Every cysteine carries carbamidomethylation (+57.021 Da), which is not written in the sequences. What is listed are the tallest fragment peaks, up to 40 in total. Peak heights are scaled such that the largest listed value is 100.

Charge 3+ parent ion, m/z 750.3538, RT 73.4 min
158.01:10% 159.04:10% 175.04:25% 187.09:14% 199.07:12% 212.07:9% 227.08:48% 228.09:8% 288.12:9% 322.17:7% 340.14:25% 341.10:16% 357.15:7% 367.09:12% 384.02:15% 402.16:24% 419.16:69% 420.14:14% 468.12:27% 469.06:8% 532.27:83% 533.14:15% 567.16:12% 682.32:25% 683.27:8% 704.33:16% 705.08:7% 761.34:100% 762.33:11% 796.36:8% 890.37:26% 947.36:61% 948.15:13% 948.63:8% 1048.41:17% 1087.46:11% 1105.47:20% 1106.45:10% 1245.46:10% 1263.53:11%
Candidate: not identified
Precursor neutral mass: 2248.040 Da

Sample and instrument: Peptides were generated by digestion with trypsin. Fragmentation | HCD. Low-resolution MS/MS; allow 0.5 m/z on fragment masses.